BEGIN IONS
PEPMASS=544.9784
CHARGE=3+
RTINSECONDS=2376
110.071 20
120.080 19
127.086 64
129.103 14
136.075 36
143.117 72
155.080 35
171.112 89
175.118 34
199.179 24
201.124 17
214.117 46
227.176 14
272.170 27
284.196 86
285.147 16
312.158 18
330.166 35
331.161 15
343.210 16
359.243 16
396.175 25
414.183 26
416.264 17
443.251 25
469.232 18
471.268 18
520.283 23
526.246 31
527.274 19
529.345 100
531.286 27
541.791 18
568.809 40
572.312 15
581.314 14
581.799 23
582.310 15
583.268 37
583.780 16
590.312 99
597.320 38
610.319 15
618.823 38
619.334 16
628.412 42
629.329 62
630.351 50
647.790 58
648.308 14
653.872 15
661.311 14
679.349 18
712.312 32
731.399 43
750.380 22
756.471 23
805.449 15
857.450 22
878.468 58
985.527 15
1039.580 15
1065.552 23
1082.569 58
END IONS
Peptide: AVLLGPPGAGK[Carbamyl]GTQAPR
Match confidence: 80%
Also possible: -
Assigned peaks:
y_1 +R 175.118
y_2 +P 272.170
y_3 +A 343.210
y_4 +Q 471.268
y_5 +T 572.312
y_6 +G 629.329
y_8 +GK[Carbamyl] 857.450
y_10 +GA 985.527
y_11 +P 1082.569
y_11²⁺ 541.791
y_12²⁺ +P 590.312
y_13²⁺ +G 618.823
b_2 +AV 171.112
b_3 +L 284.196
y_11-NH3 1065.552
y_12-H2O²⁺ 581.314
y_12-NH3²⁺ 581.799
y_13-NH3²⁺ 610.319
a_2 143.117

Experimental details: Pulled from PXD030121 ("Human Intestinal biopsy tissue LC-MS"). The biological material was derived from Homo sapiens. Proteomic analysis of colon biopsy tissue from ulcerative colitis patients, comparing responders and non-responders to infliximab, and severe versus mild disease without infliximab history. The aim is to identify candidate drug targets and predictors of non-response to infliximab. Sample conditions: material: colon biopsy tissue; clinical group: severe ulcerative colitis; treatment: none (no infliximab history). Protein cleavage by trypsin. Mass spectrometer: Orbitrap Exploris 480. Fragmentation method: HCD.